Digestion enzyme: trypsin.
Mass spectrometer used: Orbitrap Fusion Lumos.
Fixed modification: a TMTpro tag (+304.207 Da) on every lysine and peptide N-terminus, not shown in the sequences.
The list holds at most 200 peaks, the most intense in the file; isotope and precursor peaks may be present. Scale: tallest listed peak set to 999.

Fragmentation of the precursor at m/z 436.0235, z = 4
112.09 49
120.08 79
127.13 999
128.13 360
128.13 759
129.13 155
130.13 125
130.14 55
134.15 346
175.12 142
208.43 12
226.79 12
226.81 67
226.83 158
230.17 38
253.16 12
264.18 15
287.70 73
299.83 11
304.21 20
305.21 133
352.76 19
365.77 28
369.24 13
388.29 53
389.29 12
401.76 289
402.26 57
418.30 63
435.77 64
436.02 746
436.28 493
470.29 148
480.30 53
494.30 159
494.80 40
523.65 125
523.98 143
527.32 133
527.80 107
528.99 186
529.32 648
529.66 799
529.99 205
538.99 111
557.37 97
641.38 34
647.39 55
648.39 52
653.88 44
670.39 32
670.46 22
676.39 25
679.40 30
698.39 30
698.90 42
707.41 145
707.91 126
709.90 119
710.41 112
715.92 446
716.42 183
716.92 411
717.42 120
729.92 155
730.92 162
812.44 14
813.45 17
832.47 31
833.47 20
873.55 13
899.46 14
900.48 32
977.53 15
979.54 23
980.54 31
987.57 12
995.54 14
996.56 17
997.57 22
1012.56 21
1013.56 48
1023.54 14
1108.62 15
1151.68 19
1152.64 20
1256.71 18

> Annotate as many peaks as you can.
175.12 y1 | 304.21 y2++ | 470.29 y5++ | 527.80 y6++ | 418.30 b1 | 287.70 b2++ | 401.76 b4++ | 873.55 b5 | 494.30 b6++ | 653.88 y8-NH3++ | 557.37 b2-NH3 | 670.46 b3-NH3 | 436.02 prec++++ | 112.09 imm. R-NH3 | 120.08 imm. F | 305.21 whole tag | 127.13 tag reporter | 128.13 tag reporter | 128.13 tag reporter | 129.13 tag reporter | 130.13 tag reporter | 130.14 tag reporter | 134.15 tag reporter | 402.26 b4++ isotope | 436.28 prec++++ isotope | 494.80 b6++ isotope

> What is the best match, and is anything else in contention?
LRIDANFKR, probability 99%

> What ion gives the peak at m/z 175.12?
At m/z 175.12 the ion is y1, which denotes the last residue (R), charge 1+.

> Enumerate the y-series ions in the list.
y1, y2, y5 and y6.

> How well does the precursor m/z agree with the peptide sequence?
Error in ppm: -0.4 (calculated m/z 436.0237).